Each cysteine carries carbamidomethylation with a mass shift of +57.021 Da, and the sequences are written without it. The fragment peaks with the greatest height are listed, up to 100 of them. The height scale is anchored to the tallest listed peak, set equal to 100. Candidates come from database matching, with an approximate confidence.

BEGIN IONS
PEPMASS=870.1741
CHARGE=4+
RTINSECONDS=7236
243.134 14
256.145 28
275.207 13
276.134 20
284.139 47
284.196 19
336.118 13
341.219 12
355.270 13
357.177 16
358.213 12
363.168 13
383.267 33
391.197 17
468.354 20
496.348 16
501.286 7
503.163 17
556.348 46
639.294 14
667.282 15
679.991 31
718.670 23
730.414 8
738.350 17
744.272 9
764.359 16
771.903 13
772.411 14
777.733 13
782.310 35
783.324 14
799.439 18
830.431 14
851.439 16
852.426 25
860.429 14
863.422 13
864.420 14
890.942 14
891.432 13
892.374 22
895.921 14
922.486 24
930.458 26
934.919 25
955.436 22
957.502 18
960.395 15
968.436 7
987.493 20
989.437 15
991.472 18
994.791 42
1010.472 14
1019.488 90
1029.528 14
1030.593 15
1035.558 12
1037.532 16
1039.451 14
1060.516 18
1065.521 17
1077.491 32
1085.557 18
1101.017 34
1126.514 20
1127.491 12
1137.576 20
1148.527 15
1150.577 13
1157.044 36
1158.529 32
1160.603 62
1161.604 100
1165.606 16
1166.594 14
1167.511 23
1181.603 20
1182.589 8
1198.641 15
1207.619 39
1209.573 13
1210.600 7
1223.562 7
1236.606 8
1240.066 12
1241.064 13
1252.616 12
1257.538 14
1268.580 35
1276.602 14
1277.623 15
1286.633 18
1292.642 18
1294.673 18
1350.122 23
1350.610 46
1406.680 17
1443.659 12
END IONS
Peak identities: 275.207 [y(2)] | 284.196 [internal-LGL] | 336.118 [internal-GYD] | 355.270 [a(4)] | 383.267 [b(4)] | 468.354 [a(5)] | 496.348 [b(5)] | 667.282 [internal-PWYGY] | 679.991 [y(16)+++] | 782.310 [internal-PWYGYD] | 890.942 [y(14)++] | 994.791 [y(23)+++] | 1010.472 [y(16)-H2O++] | 1019.488 [y(16)++] | 1037.532 [y(8)] | 1101.017 [y(17)++] | 1158.529 [y(18)++] | 1240.066 [y(19)++] | 1268.580 [y(20)++] | 1294.673 [y(10)] | 1350.122 [y(21)++]
Candidate peptides:
* LVLGLPWYGYDYPCEEIDEKNDICFIKK (very likely)
Modified residues: only the fixed ones
Error: +0.0 ppm
Intensity explained: 26%
Cleavages seen: 12 of 27
Protein match: GH18 domain-containing protein (NEMVEDRAFT_v1g171613, A7SKK4)
Protein positions: 240-267
Species: Nematostella vectensis
Order not fixed by the main ion series: L1-G4, P6-W7, P13-C14, E15-D18, E19-K20, N21-I26

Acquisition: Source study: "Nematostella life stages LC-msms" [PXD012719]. This sample is of Nematostella vectensis origin. Protein digestion was performed with trypsin. Which instrument and fragmentation? Q Exactive and HCD.